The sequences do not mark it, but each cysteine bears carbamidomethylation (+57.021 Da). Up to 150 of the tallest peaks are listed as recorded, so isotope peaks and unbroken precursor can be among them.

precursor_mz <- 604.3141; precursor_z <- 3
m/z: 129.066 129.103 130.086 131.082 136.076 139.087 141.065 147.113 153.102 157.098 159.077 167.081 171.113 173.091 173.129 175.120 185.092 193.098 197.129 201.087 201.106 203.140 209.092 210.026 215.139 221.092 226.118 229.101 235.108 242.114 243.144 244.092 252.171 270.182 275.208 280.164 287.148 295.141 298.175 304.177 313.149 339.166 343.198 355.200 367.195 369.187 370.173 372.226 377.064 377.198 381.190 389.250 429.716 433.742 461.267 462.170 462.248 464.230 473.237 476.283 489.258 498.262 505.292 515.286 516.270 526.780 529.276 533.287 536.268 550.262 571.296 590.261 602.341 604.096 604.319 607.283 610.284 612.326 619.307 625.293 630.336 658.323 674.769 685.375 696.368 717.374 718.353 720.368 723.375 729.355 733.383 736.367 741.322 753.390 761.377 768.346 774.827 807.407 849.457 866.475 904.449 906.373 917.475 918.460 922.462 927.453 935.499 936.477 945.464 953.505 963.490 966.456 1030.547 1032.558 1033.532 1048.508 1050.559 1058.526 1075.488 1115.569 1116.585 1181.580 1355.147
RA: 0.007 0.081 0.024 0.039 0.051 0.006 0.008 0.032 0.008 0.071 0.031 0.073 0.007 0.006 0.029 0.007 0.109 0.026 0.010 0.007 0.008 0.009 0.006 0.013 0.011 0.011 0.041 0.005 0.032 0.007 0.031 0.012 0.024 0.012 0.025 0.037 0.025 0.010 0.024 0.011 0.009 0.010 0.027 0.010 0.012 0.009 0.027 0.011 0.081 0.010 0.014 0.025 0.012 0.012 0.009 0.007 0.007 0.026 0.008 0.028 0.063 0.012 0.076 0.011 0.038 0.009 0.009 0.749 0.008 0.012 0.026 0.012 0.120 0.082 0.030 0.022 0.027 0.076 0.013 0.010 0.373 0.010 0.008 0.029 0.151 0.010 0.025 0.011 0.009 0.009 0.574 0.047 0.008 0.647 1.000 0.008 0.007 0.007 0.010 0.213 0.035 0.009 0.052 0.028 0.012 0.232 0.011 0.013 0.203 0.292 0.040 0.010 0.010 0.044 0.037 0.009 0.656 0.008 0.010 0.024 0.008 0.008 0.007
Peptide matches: {"FRGTAPMPSIGYGSNKK": "99%"}
PTMs: none; Chemical formula: C80H127N23O23S; Precursor error: +0.5 ppm; Matched intensity: 83%; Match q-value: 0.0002; Measured neutral mass: 1809.920 Da; Residues the ladder does not order: F1-R2, G3-T4, Y12-G13
Assigned peaks:
129.103 y1-18
130.086 y1-17
131.082 int. GT-28
136.076 Imm-Y
141.065 int. GT-18
147.113 y1
157.098 int. PS-28
159.077 int. GT
167.081 int. PS-18
171.113 int. IG
173.091 int. TA
185.092 int. PS
193.098 int. GY-28
201.106 int. PM-28
221.092 int. GY
229.101 int. PM
243.144 int. NK
275.208 y2
280.164 int. PSI-18
287.148 b2-17
298.175 int. PSI
304.177 b2
355.200 int. PSIG
372.226 y3-17
377.198 y7^2
381.190 b7^2
389.250 y3
429.716 b8^2
433.742 y8^2
462.248 b4
464.230 b9-18^2
473.237 b9^2
476.283 y4
505.292 a5
533.287 b5
602.341 a6
612.326 b6-18
630.336 b6
696.368 y6
733.383 a7
736.367 y7-17
753.390 y7
761.377 b7
866.475 y8
927.453 b9-18
935.499 y9-18
936.477 y9-17
945.464 b9
953.505 y9
1033.532 y10-17
1050.559 y10
1115.569 b11

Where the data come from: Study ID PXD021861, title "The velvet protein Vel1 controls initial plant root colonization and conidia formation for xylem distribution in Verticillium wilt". The sample is from Verticillium dahliae JR2. Conditions of this sample: strain: JR2; material: mycelium; medium: potato dextrose medium; time: 72 h growth; extract: GFP-Trap affinity pull-down. The digestion used trypsin. Acquisition was done on Q Exactive HF. Where isotope peaks gave a fragment's charge, it was converted to its singly charged m/z.